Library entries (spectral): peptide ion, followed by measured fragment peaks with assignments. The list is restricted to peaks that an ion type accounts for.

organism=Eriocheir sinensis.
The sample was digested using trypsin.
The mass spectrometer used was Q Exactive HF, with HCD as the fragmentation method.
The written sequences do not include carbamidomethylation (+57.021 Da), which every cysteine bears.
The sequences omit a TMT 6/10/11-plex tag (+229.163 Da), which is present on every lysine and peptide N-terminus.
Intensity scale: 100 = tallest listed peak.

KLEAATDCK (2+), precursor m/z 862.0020
230.170 (87%) (cleaved tag),
376.275 (13%) (y1),
536.306 (100%) (y2),
559.431 (8%) (a1),
587.427 (37%) (b1),
594.354 (9%) (b7^2),
651.332 (9%) (y3),
672.517 (4%) (a2),
700.511 (12%) (b2),
752.380 (10%) (y4),
801.561 (4%) (a3),
823.417 (12%) (y5),
829.553 (25%) (b3),
853.000 (17%) (precursor-18^2),
872.595 (2%) (a4),
894.454 (20%) (y6),
900.590 (12%) (b4),
971.627 (12%) (b5),
1023.496 (14%) (y7),
1072.673 (5%) (b6),
1136.581 (23%) (y8),
1187.702 (58%) (b7),
1347.731 (4%) (b8)
Confidence in the match: 0.99

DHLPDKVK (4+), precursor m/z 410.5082
110.071 (9%) (immonium H),
185.092 (2%) (int. PD-28),
213.087 (4%) (int. PD),
230.170 (17%) (cleaved tag),
241.631 (15%) (b2^2),
298.173 (2%) (b3^2),
345.197 (28%) (b1),
348.898 (12%) (y5^3),
376.275 (16%) (y1),
416.804 (26%) (y3^2),
454.261 (19%) (a2),
464.246 (2%) (b2-18),
465.805 (2%) (y4-17^2),
474.317 (21%) (y4^2),
475.347 (5%) (y2),
482.256 (77%) (b2),
522.844 (100%) (y5^2),
567.344 (3%) (a3),
570.343 (2%) (int. PDK),
595.341 (6%) (b3),
669.410 (2%) (int. PDKV)
Confidence in the match: 0.99

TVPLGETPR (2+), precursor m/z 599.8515
102.055 (23%) (immonium E),
112.087 (10%) (immonium R-17),
158.093 (8%) (y1-17),
175.119 (34%) (y1),
230.170 (100%) (cleaved tag),
255.145 (46%) (y2-17),
272.172 (26%) (y2),
303.223 (18%) (a1),
331.218 (64%) (b1),
356.193 (8%) (y3-17),
373.219 (32%) (y3),
397.208 (9%) (int. PLGE),
402.291 (25%) (a2),
412.275 (12%) (b2-18),
430.286 (83%) (b2),
498.257 (7%) (int. PLGET),
559.284 (10%) (y5),
590.848 (22%) (precursor-18^2),
640.423 (10%) (b4),
697.443 (14%) (b5),
769.421 (61%) (y7),
798.494 (10%) (a6),
826.488 (37%) (b6),
868.489 (20%) (y8),
899.539 (5%) (a7),
927.532 (17%) (b7)
Confidence in the match: 0.99